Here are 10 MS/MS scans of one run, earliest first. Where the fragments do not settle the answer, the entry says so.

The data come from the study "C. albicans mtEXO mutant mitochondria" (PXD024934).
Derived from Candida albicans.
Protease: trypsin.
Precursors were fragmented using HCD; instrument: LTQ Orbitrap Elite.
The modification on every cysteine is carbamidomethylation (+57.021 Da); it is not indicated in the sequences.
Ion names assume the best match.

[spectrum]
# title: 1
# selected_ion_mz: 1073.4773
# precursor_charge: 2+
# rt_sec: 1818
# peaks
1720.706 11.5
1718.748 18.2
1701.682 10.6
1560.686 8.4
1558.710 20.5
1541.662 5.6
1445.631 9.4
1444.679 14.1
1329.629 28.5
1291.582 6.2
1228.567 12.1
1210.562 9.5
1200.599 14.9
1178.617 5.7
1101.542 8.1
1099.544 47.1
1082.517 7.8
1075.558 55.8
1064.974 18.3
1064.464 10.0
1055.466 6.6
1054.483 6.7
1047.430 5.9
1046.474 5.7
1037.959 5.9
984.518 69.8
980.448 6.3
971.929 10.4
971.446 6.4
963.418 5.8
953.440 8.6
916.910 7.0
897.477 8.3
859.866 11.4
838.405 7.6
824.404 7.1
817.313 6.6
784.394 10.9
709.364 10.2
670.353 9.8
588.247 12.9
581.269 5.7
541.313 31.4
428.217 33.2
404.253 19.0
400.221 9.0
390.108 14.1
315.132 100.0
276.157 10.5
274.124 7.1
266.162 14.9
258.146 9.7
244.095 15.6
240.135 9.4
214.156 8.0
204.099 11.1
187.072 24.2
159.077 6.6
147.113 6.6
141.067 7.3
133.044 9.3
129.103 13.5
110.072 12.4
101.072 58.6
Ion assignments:
- y(1) +K, 147.113
- y(2) +E, 276.157
- y(3) +K, 404.253
- y(4) +H, 541.313
- y(5) +E, 670.353
- y(6) +N, 784.394
- y(7) +L, 897.477
- y(8) +S, 984.518
- y(9) +N(deam), 1099.544
- y(10) +E, 1228.567
- y(11) +T, 1329.629
- y(12) +D, 1444.679
- y(13) +N, 1558.710
- y(14) +C, 1718.748
- y(14)²⁺, 859.866
- y(16)²⁺ +QL, 980.448
- y(17)²⁺ +D, 1037.959
- b(2) +AD, 187.072
- b(3) +Q, 315.132
- b(4) +L, 428.217
- b(5) +C, 588.247
- b(7) +ND, 817.313
- y(1)-H2O, 129.103
- y(2)-H2O, 258.146
- y(9)-NH3, 1082.517
- y(10)-H2O, 1210.562
- y(13)-NH3, 1541.662
- y(16)-H2O²⁺, 971.446
- y(16)-NH3²⁺, 971.929
- a(2), 159.077
- a(4), 400.221
- parent-H2O²⁺, 1064.464
- parent-NH3²⁺, 1064.974
- DQ internal, 244.095
- HK internal, 266.162
- LC internal, 274.124
- CND internal, 390.108
- Imm-Q, 101.072
- Imm-H, 110.072
- Imm-C(cam), 133.044
Putative peptide: ADQLCNDTEN(deam)SLNEHKEK
Assignment confidence: confident
Could also be: nothing close
Modified residues: deamidation on N10
Formula: C85H136N26O37S
Precursor mass error: +5.6 ppm
Explained intensity: 75%
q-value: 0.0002
Source protein: Heat shock protein SSC1, mitochondrial (SSC1, P83784)
Order not fixed by the main ion series: none

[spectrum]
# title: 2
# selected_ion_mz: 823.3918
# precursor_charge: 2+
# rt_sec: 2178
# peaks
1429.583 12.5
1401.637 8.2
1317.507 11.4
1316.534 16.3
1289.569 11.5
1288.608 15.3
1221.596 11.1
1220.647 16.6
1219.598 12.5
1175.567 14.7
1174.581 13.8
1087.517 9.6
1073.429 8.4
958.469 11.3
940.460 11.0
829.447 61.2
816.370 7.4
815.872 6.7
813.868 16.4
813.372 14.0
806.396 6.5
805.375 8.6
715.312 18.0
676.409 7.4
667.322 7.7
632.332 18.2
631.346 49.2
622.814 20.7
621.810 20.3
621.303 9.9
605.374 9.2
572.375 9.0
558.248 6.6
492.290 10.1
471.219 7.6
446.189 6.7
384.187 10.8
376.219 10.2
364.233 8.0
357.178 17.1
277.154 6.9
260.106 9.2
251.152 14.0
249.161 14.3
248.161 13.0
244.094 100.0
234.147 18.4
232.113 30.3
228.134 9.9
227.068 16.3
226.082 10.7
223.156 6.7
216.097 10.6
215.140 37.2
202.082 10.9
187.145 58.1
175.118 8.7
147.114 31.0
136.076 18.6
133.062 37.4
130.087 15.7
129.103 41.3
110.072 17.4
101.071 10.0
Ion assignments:
- y(1) +K, 147.114
- y(2) +T, 248.161
- y(3) +Q, 376.219
- y(6) +PSA, 631.346
- y(8) +PT, 829.447
- y(9) +E, 958.469
- y(10) +E, 1087.517
- y(11) +S, 1174.581
- y(12) +N, 1288.608
- b(2) +DQ, 244.094
- b(3) +L, 357.178
- b(4) +N, 471.219
- b(5) +S, 558.248
- y(1)-H2O, 129.103
- y(1)-NH3, 130.087
- y(9)-H2O, 940.460
- b(2)-H2O, 226.082
- b(2)-NH3, 227.068
- a(2), 216.097
- parent-H2O²⁺, 813.868
- PSAQ internal, 384.187
- Imm-Q, 101.071
Putative peptide: DQLNSEEPTPSAQTK as its M+1 isotope
Assignment confidence: confident
Could also be: nothing close
Modified residues: none
Formula: C67H109N19O29
Explained intensity: 44%
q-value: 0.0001
Source protein: Mitochondrial fission 1 protein (FIS1, Q5AFF7)
Order not fixed by the main ion series: D1-Q2, P8-T9, P10-A12

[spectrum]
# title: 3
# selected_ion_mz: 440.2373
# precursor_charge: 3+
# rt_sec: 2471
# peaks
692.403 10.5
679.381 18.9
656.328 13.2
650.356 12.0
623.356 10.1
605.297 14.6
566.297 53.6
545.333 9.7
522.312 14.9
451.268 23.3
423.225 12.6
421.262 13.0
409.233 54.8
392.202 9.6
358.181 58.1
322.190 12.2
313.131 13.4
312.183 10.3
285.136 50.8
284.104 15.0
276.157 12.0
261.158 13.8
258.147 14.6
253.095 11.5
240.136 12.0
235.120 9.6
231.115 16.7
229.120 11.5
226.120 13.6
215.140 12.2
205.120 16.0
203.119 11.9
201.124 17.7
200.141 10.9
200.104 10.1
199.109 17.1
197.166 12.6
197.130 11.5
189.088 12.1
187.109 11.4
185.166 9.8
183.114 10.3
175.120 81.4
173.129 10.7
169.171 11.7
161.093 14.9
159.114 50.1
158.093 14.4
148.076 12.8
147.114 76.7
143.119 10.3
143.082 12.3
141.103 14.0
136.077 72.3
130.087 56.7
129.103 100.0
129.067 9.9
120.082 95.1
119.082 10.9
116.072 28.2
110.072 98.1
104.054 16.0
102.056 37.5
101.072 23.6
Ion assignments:
- y(1) +R, 175.120
- y(2) +H, 312.183
- y(3) +P, 409.233
- y(3)²⁺, 205.120
- b(2) +ID, 229.120
- b(5) +HSI, 566.297
- y(1)-NH3, 158.093
- y(3)-NH3, 392.202
- a(2), 201.124
- Imm-E, 102.056
- Imm-H, 110.072
Putative peptide: IDHSITELPHR as its M+1 isotope
Assignment confidence: leaning
Could also be: nothing close

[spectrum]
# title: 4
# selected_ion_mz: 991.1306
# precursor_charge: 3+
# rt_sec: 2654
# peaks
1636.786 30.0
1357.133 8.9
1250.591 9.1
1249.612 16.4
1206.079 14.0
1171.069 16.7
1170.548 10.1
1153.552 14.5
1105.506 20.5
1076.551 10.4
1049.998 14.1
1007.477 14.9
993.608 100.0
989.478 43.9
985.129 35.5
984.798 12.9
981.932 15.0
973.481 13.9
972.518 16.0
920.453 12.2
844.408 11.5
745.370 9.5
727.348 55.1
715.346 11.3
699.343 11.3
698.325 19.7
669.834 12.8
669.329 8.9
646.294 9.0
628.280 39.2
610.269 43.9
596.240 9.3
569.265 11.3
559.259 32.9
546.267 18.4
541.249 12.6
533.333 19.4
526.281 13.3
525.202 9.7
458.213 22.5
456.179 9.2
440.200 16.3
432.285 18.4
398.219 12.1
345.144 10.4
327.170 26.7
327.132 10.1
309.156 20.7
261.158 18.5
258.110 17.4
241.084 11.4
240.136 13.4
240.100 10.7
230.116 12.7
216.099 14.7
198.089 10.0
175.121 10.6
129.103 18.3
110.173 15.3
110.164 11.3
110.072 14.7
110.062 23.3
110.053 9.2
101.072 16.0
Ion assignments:
- y(3) +GGK, 261.158
- y(4) +H, 398.219
- y(5) +Q, 526.281
- y(7) +GD, 698.325
- y(11), 1153.552
- y(17)²⁺, 920.453
- y(20)²⁺ +SGN(deam), 1049.998
- y(22)²⁺ +IQ, 1170.548
- y(23)²⁺ +A, 1206.079
- y(24)²⁺ +S, 1249.612
- y(26)²⁺ +SQ, 1357.133
- b(2) +QE, 258.110
- b(3) +S, 345.144
- y(1)-H2O, 129.103
- y(21)-NH3²⁺, 1105.506
- b(2)-H2O, 240.100
- b(2)-NH3, 241.084
- b(3)-H2O, 327.132
- b(4)-NH3, 456.179
- a(1), 101.072
- a(2), 230.116
- parent-H2O³⁺, 984.798
- parent-NH3³⁺, 985.129
- Imm-H, 110.072
Putative peptide: QESQSAIQSGN(deam)GHHELLNNNLGDQHGGK as its M+1 isotope
Assignment confidence: fairly confident
Could also be: nothing close
Modified residues: deamidation on N11
Formula: C120H188N42O47
Explained intensity: 30%
Source protein: non-specific serine/threonine protein kinase (FOB64_000203, A0A8H6C375)
Order not fixed by the main ion series: Q1-E2, I7-Q8, S9-N11, G12-L17, N18-L21, G22-D23, G26-K28

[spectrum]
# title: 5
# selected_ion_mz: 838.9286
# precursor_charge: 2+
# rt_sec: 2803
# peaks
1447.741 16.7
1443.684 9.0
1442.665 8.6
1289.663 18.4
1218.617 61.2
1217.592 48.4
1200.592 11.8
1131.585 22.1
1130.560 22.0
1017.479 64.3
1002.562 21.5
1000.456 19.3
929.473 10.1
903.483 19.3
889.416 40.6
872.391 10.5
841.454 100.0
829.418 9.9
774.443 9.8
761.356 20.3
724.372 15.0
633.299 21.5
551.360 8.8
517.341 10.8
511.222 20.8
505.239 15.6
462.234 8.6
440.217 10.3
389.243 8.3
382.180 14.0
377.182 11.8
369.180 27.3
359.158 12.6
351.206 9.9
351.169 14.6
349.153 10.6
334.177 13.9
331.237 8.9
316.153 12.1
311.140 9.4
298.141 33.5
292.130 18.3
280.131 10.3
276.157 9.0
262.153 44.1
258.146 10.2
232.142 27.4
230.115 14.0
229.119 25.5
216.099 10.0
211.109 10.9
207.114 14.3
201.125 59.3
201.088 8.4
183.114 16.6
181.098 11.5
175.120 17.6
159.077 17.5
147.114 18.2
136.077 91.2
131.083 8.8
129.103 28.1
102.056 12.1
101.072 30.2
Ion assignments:
- y(1) +K, 147.114
- y(2) +E, 276.157
- y(3) +L, 389.243
- y(4) +K, 517.341
- y(6) +EQ, 774.443
- y(7) +E, 903.483
- y(8) +V, 1002.562
- y(9) +E, 1131.585
- y(10) +S, 1218.617
- y(11) +A, 1289.663
- y(13) +SA, 1447.741
- y(13)²⁺, 724.372
- b(2) +EV, 229.119
- b(3) +S, 316.153
- y(1)-H2O, 129.103
- y(2)-H2O, 258.146
- b(2)-H2O, 211.109
- b(3)-H2O, 298.141
- b(4)-H2O, 369.180
- b(5)-H2O, 440.217
- a(1), 102.056
- a(2), 201.125
- parent-H2O²⁺, 829.418
- SAA internal, 230.115
- AASE internal, 359.158
- Imm-Q, 101.072
Putative peptide: EVSAASEVEEQKLEK as its M+1 isotope
Assignment confidence: confident
Could also be: nothing close
Modified residues: none
Formula: C70H118N18O29
Explained intensity: 39%
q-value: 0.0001
Source protein: Slk19p (KER1, Q5ADT0)
Order not fixed by the main ion series: E1-V2, E10-Q11

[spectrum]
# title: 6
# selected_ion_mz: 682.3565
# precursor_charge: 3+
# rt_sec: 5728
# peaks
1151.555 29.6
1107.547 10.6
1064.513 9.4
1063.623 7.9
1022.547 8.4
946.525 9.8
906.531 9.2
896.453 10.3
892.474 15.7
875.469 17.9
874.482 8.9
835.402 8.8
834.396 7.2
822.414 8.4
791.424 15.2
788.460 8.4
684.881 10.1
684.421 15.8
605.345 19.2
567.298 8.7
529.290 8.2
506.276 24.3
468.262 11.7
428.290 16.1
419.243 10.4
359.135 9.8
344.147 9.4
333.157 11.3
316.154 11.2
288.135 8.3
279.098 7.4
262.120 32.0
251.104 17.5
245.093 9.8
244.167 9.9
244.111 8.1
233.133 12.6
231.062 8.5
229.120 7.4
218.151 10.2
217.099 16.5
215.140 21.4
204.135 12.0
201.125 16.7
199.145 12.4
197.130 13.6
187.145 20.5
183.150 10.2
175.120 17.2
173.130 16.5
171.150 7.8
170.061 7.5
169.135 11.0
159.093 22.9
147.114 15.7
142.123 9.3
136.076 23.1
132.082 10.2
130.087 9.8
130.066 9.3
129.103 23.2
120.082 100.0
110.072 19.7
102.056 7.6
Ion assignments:
- y(1) +K, 147.114
- y(2) +A, 218.151
- y(4) +PI, 428.290
- y(8), 906.531
- y(12)²⁺, 684.881
- b(2) +FN, 262.120
- b(3) +A, 333.157
- y(1)-H2O, 129.103
- y(1)-NH3, 130.087
- y(2)-NH3, 201.125
- b(2)-H2O, 244.111
- b(2)-NH3, 245.093
- Imm-H, 110.072
- Imm-F, 120.082
Putative peptide: FNALDNPIDHPLHMPIAK as its M+2 isotope
Assignment confidence: tentative
Could also be: FNALDN(deam)PIDHPLHMPIAK as its M+1 isotope [doubtful]
A deamidated peptide is hard to tell from a heavier isotope of the unmodified one.
Source protein: Mitochondrial 54S ribosomal protein MRPL1 (CAALFM_C500030WA, A0A1D8PMT8)

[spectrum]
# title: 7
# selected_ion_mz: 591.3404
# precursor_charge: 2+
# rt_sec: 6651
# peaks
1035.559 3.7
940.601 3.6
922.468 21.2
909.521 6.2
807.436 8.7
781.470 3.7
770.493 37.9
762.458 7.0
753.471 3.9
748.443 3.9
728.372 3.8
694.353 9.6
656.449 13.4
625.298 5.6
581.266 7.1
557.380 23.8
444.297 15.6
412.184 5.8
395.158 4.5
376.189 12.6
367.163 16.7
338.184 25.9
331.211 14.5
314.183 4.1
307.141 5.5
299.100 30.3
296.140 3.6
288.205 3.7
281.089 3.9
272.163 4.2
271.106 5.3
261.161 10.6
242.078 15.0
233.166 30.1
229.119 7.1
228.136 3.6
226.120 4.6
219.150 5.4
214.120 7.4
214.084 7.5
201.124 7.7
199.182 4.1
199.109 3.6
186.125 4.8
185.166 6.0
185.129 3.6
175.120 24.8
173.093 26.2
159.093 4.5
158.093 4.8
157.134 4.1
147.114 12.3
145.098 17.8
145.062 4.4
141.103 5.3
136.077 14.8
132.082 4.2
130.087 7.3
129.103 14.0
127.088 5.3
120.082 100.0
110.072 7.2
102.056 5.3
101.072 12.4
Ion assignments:
- y(1) +K, 147.114
- y(7), 762.458
- y(8) +F, 909.521
- b(2) +TA, 173.093
- b(3) +V, 272.163
- y(1)-H2O, 129.103
- y(1)-NH3, 130.087
- a(2), 145.098
- Imm-F, 120.082
Putative peptide: TAVFGFVNVVK as its M+1 isotope
Assignment confidence: tentative
Could also be: nothing close

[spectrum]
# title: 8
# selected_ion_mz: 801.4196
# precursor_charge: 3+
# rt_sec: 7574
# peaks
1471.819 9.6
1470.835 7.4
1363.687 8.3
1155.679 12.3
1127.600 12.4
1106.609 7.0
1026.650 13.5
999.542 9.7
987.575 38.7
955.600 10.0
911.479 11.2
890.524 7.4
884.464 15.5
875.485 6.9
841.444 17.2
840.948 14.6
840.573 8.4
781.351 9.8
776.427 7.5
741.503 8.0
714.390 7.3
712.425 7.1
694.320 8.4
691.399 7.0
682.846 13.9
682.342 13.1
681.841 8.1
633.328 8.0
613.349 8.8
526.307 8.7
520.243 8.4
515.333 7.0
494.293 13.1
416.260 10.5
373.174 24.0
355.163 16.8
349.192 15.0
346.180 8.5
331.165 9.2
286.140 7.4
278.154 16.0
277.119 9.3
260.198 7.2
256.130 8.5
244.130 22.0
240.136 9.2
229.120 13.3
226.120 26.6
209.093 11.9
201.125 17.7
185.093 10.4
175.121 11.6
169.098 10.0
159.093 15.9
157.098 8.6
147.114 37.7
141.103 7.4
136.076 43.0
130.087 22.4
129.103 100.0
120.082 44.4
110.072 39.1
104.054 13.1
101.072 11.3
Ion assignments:
- y(1) +K, 147.114
- y(2) +M, 278.154
- y(3) +A, 349.192
- y(8), 890.524
- y(9) +P, 987.575
- y(9)²⁺, 494.293
- y(16)²⁺, 840.948
- y(17)²⁺ +S, 884.464
- b(2) +DK, 244.130
- b(3) +E, 373.174
- b(4) +F, 520.243
- b(5) +L, 633.328
- y(1)-H2O, 129.103
- y(1)-NH3, 130.087
- b(2)-H2O, 226.120
- b(3)-H2O, 355.163
- SP-CO internal, 157.098
- SP internal, 185.093
- LS internal, 201.125
- EF internal, 277.119
- PPFLA internal, 526.307
- Imm-M, 104.054
- Imm-H, 110.072
- Imm-F, 120.082
- y(16)²⁺+i, 841.444
Putative peptide: DKEFLSPSDSGLHPPFLAIAMK as its M+2 isotope
Assignment confidence: confident
Could also be: nothing close
Modified residues: none
Formula: C110H170N26O32S
Explained intensity: 58%
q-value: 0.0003
Source protein: Lon protease homolog, mitochondrial (PIM1, Q5A6N1)
Order not fixed by the main ion series: D1-K2, P7-H13, P15-I19

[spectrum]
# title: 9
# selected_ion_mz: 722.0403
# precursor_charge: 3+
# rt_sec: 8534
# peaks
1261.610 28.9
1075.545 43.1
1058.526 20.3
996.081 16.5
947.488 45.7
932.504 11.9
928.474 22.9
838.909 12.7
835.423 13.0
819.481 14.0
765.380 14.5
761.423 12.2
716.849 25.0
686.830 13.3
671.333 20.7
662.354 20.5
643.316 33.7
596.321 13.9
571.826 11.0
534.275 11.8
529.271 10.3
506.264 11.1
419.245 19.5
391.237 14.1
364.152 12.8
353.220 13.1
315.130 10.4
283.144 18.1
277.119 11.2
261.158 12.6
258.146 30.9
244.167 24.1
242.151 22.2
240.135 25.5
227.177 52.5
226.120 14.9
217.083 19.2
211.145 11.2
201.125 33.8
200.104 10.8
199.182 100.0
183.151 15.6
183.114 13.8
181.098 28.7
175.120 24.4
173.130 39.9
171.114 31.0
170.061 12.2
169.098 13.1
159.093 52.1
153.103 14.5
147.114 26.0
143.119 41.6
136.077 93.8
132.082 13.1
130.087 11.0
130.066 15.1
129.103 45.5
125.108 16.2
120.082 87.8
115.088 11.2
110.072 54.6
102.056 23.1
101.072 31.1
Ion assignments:
- y(1) +R, 175.120
- y(3) +ML, 419.245
- y(4) +D, 534.275
- y(5) +H, 671.333
- y(8) +GTV, 928.474
- y(9) +F, 1075.545
- y(11) +GE, 1261.610
- b(2) +LI, 227.177
- y(9)-NH3, 1058.526
- y(9)-H2O²⁺, 529.271
- y(12)-NH3²⁺, 686.830
- a(2), 199.182
- GTV-H2O internal, 240.135
- GTV internal, 258.146
- QGE internal, 315.130
- SEF internal, 364.152
- Imm-Q, 101.072
- Imm-E, 102.056
- Imm-H, 110.072
- Imm-F, 120.082
Putative peptide: LILSEFAQGEFGTVHDMLR as its M+1 isotope
Assignment confidence: fairly confident
Could also be: nothing close
Modified residues: none
Formula: C97H151N25O29S
Explained intensity: 40%
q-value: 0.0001
Source protein: Mannosyltransferase (ECM39, Q5A5B6)
Order not fixed by the main ion series: L3-Q8, G9-E10, G12-V14, M17-L18

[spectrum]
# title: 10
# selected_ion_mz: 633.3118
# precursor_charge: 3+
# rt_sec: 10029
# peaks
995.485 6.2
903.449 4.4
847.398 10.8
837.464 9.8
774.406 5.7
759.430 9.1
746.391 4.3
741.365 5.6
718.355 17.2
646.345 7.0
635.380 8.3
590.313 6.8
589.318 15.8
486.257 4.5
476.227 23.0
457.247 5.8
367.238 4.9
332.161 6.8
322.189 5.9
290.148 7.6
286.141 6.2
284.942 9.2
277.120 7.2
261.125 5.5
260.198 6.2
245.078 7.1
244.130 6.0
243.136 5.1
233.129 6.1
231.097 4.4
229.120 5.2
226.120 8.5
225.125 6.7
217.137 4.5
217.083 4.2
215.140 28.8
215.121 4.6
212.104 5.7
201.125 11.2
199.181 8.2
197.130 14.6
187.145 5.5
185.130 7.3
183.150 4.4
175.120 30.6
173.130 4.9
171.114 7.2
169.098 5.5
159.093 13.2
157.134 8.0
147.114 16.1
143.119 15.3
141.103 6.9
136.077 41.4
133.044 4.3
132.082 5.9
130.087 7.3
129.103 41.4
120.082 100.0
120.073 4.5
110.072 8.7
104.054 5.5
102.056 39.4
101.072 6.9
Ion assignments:
- y(1) +R, 175.120
- y(2) +D, 290.148
- y(3) +W, 476.227
- y(4) +L, 589.318
- y(5) +E, 718.355
- y(6) +E, 847.398
- b(2) +AP, 169.098
- b(3) +Y, 332.161
- b(7), 774.406
- b(8) +E, 903.449
- a(2), 141.103
- Imm-E, 102.056
- Imm-F, 120.082
- Imm-Y, 136.077
- Imm-W, 159.093
Putative peptide: APYITIDEFEELWDR as its M+1 isotope
Assignment confidence: confident
Could also be: nothing close
Modified residues: none
Formula: C88H125N19O28
Explained intensity: 45%
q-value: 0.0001
Source protein: Inner nuclear membrane protein SRC1 (CAALFM_C602930WA, A0A1D8PQ22)
Order not fixed by the main ion series: A1-P2, I4-D7